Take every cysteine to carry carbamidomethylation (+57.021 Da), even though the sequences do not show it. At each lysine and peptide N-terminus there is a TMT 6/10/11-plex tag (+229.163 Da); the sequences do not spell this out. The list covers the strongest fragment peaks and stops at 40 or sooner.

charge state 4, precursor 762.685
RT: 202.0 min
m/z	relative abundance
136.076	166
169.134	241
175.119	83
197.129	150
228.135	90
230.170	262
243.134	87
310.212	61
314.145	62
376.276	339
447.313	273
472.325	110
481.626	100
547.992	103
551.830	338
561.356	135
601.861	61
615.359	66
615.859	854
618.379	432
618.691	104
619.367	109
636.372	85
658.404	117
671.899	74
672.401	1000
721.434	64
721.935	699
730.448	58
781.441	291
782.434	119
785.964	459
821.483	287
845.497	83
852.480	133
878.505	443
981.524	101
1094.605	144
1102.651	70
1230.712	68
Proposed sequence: KGTLEDQIVQANPVLEAYGNAK picked at isotope +2, confident, 98%
PTMs: only the fixed ones
Formula: C127[13C]12H228N31[15N]3O41
Share of listed intensity explained: 84%
Measured neutral mass: 3046.711 Da (M+2 peak)
Residues whose order the peaks leave open: K1-D6, P13-V14
Fragment annotation:
376.276 y1
447.313 y2
561.356 y3
618.379 y4
781.441 y5
852.480 y6
981.524 y7
1094.605 y8
1102.651 b6
551.830 b6²⁺
1230.712 b7
615.859 b7²⁺
672.401 b8²⁺
721.935 b9²⁺
785.964 b10²⁺
821.483 b11²⁺
878.505 b12²⁺
169.134 internal PV-CO
197.129 internal PV
228.135 internal VQ
243.134 internal LE
310.212 internal PVL
314.145 internal QAN
136.076 imm Y
230.170 whole tag

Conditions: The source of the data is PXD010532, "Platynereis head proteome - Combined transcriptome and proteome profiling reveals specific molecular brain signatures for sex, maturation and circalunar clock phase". Sample from Platynereis dumerilii. Recorded for this sample: material: head; time: immature; mixed in run: new moon and free-running full moon, immature heads. The protein sample was treated with trypsin for digestion. Instrument: Q Exactive, HCD.